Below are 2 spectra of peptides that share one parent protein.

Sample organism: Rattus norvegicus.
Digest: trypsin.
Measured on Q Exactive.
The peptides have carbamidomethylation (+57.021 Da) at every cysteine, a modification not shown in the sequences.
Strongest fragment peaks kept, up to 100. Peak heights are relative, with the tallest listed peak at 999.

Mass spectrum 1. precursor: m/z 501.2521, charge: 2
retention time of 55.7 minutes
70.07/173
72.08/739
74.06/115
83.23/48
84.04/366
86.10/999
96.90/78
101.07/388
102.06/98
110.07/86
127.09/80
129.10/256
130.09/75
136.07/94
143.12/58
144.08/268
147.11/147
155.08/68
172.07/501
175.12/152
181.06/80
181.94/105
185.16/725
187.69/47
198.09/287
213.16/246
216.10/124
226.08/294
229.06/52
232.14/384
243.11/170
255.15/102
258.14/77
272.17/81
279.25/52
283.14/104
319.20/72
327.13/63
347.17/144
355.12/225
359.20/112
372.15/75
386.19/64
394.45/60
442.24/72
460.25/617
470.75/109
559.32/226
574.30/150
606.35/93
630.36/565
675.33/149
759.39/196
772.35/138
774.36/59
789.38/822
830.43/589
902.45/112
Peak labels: 175.12 -> y(1); 272.17 -> y(2); 359.20 -> y(3); 460.25 -> y(4); 559.32 -> y(5); 630.36 -> y(6); 759.39 -> y(7); 830.43 -> y(8); 172.07 -> b(1); 243.11 -> b(2); 372.15 -> b(3); 255.15 -> y(2)-NH3; 442.24 -> y(4)-H2O; 226.08 -> b(2)-NH3; 355.12 -> b(3)-NH3; 144.08 -> a(1); 70.07 -> imm P; 72.08 -> imm V; 74.06 -> imm T; 84.04 -> imm E-H2O; 101.07 -> imm Q; 102.06 -> imm E
Best match: [+43.0058]-QAEAVTSPR, good

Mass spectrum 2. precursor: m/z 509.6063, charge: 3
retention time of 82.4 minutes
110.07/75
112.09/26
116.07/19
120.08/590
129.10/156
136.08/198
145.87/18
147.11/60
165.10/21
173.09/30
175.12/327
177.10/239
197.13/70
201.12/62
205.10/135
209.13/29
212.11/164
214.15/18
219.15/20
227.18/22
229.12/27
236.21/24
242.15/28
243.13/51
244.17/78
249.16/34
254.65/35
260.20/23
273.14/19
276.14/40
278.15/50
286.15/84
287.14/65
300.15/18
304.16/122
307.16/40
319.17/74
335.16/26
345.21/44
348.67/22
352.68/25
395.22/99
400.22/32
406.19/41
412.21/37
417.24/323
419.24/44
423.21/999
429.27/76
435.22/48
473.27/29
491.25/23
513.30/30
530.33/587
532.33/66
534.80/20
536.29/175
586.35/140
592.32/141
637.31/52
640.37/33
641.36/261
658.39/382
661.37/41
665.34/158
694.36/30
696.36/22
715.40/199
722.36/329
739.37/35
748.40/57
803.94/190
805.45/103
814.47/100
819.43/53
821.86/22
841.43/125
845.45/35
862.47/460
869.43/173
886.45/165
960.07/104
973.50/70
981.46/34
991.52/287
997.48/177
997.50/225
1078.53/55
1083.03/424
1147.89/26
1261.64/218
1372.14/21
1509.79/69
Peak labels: 175.12 -> y(1); 304.16 -> y(2); 417.24 -> y(3); 209.13 -> y(3) 2+; 530.33 -> y(4); 658.39 -> y(5); 805.45 -> y(6); 862.47 -> y(7); 991.52 -> y(8); 286.15 -> b(2); 423.21 -> b(3); 212.11 -> b(3) 2+; 536.29 -> b(4); 665.34 -> b(5); 722.36 -> b(6); 869.43 -> b(7); 435.22 -> b(7) 2+; 997.48 -> b(8); 287.14 -> y(2)-NH3; 400.22 -> y(3)-NH3; 513.30 -> y(4)-NH3; 640.37 -> y(5)-H2O; 641.36 -> y(5)-NH3; 845.45 -> y(7)-NH3; 973.50 -> y(8)-H2O; 406.19 -> b(3)-NH3; 352.68 -> b(6)-H2O 2+; 395.22 -> a(3); 694.36 -> a(6); 841.43 -> a(7); 177.10 -> GF-CO internal; 205.10 -> GF internal; 214.15 -> QL-CO internal; 227.18 -> LL internal; 242.15 -> QL internal; 243.13 -> LE internal; 276.14 -> FQ internal; 300.15 -> LEG internal; 110.07 -> imm H; 112.09 -> imm R-NH3; 120.08 -> imm F
Best match: REHLEGFQLLER, firm

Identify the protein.
Tyrosine 3-monooxygenase (Th, P04177).

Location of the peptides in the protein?
QAEAVTSPR (25-33), REHLEGFQLLER (250-261).

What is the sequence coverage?
4% (21 of 498 residues).